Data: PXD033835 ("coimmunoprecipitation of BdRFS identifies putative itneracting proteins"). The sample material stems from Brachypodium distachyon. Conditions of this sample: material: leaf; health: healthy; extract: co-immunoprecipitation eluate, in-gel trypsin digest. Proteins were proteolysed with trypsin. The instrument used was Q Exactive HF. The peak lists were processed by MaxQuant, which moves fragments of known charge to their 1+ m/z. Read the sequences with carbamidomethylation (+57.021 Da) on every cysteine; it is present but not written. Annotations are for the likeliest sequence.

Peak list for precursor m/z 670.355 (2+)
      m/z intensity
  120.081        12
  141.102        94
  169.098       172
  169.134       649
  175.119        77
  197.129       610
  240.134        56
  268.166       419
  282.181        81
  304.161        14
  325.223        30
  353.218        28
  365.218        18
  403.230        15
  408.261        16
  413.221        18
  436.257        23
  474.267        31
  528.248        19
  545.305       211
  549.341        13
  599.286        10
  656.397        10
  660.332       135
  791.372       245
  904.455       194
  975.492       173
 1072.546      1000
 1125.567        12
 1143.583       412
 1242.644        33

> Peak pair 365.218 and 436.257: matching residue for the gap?
The gap equals 71.039 and corresponds to alanine (A), which has a residue mass of 71.037.

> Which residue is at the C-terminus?
Arginine, R.

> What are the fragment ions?
ion	m/z
y1 +R	175.119
y2 +E	304.161
y3 +V	403.230
y4 +A	474.267
y5 +A	545.305
y6 +D	660.332
y7 +M	791.372
y8 +L	904.455
y9 +A	975.492
y10 +P	1072.546
y11 +A	1143.583
y12 +V	1242.644
b2 +PV	197.129
b3 +A	268.166
b4 +P	365.218
b5 +A	436.257
b6 +L	549.341
y11-18	1125.567
a2	169.134
a5	408.261
AP-28 internal	141.102
AP internal	169.098
APA internal	240.134
PAL internal	282.181
APAL internal	353.218
PALM internal	413.221
PALMD internal	528.248
PALMDA internal	599.286

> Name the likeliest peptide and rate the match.
PVAPALMDAAVER [99%]

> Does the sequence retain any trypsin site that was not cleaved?
It has none.

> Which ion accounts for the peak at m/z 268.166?
m/z 268.166 is due to b3, that is, the first 3 residues (PVA), charge 1+.

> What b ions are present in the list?
b2, b3, b4, b5 and b6.

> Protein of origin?
Carbonic anhydrase (LOC100834303, A0A0Q3ISW1), residues 50 to 62.